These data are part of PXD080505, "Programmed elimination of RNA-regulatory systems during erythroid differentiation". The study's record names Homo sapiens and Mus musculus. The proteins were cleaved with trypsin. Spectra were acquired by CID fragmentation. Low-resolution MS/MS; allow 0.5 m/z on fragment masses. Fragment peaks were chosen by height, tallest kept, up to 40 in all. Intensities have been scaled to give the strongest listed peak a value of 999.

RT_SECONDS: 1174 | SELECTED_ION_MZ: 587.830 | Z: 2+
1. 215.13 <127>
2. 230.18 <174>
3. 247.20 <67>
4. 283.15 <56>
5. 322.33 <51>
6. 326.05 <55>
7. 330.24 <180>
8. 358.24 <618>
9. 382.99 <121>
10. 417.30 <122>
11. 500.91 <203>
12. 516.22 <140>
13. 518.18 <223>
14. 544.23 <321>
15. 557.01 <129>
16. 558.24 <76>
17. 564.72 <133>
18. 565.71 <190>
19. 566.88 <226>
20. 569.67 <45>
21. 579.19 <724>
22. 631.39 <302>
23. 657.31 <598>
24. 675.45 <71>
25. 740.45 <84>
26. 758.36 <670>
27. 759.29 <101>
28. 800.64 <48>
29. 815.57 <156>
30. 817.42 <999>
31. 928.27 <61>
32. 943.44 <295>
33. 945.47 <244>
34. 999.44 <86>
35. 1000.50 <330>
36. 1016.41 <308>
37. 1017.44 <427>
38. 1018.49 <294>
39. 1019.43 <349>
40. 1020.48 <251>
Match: [TMT6plex]-QWLTGQGR
Match confidence: 99%
Molecular formula: C49[13C]4H84N15[15N]O14
Calculated mass: 1173.6457 Da
Bond coverage: 6 of 7
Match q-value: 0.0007
Precursor neutral mass: 1173.645 Da
Peak labels:
417.30 → y4
518.18 → y5
631.39 → y6
817.42 → y7
358.24 → b1
544.23 → b2
657.31 → b3
758.36 → b4
943.44 → b6
1000.50 → b7
215.13 → y2-17
740.45 → b4-18
330.24 → a1
516.22 → a2
579.19 → precursor-18^2
759.29 → b4 iso1